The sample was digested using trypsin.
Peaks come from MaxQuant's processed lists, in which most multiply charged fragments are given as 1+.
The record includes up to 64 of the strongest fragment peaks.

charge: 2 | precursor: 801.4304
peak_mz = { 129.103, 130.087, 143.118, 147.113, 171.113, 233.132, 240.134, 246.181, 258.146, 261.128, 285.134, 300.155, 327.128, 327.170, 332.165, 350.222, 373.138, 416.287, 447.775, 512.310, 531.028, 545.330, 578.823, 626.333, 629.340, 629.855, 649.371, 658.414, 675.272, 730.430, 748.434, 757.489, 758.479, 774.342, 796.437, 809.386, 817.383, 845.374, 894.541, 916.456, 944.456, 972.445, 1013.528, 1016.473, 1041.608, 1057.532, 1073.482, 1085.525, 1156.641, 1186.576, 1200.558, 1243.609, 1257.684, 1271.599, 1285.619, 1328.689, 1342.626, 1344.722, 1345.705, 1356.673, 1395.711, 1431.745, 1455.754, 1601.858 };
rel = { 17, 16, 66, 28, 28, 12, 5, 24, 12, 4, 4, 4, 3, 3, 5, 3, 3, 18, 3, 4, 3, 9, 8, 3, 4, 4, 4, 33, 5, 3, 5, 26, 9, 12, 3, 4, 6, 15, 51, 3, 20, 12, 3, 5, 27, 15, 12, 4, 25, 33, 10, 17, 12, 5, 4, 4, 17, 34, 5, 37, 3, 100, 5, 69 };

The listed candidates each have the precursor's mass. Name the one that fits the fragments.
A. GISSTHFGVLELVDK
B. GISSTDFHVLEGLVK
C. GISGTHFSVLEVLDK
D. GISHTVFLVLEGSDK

B, that is, GISSTDFHVLEGLVK. b and y ions matched: 10 for A, 24 for B, 6 for C and 6 for D.

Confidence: 99%
Fragment ions: 1431.745 -> y13; 1601.858 -> parent; 143.118 -> a2; 894.541 -> y8; 1356.673 -> b13; 1344.722 -> y12; 1186.576 -> b11; 658.414 -> y6; 171.113 -> b2; 147.113 -> y1; 1041.608 -> y9; 757.489 -> y7; 1156.641 -> y10; 246.181 -> y2; 944.456 -> b9; 416.287 -> y4; 129.103 -> y1-H2O; 1243.609 -> b12; 130.087 -> y1-NH3; 845.374 -> b8; 1057.532 -> b10; 258.146 -> b3; 1257.684 -> y11; 545.330 -> y5; 578.823 -> y10++; 817.383 -> a8; 1455.754 -> b14; 240.134 -> b3-H2O; 629.340 -> y11++; 1328.689 -> a13; 300.155 -> int. LEG; 285.134 -> int. FH; 512.310 -> y9-H2O++; 447.775 -> y8++; 327.170 -> b4-H2O; 350.222 -> int. HVL; 916.456 -> a9